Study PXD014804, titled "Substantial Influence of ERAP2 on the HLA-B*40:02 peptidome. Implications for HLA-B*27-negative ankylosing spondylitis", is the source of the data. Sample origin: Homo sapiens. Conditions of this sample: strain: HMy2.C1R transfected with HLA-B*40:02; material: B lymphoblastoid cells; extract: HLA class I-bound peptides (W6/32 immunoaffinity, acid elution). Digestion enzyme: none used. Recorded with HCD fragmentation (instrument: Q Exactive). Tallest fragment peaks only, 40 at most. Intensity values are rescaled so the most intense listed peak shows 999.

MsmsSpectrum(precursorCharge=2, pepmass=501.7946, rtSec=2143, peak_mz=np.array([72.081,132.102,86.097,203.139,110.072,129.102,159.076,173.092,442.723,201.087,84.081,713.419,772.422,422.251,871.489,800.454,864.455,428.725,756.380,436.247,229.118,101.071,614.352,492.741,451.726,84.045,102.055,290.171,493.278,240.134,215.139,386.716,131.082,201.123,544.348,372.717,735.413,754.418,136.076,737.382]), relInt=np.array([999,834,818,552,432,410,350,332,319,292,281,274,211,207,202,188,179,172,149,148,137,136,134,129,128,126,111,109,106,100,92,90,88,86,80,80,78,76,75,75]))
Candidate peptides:
1) KEKEVVSAL, probability 99%
Modified residues: none; Chemical formula: C44H79N11O15; Matched intensity: 60%; Bonds covered: 4 of 8; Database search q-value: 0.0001; Source protein: Rap guanine nucleotide exchange factor 1 (RAPGEF1, Q13905); Species: Homo sapiens
Peak annotations:
72.081 → imm(V)
132.102 → y1
86.097 → imm(L/I)
203.139 → y2
159.076 → int SA
84.081 → imm(K-NH3)
713.419 → b6
871.489 → b8
800.454 → b7
436.247 → b8(2+)
229.118 → int EV
614.352 → b5
84.045 → imm(E-H2O)
102.055 → imm(E)
290.171 → y3
493.278 → prec-NH3(2+)
240.134 → b2-H2O
131.082 → int SA-CO
201.123 → int EV-CO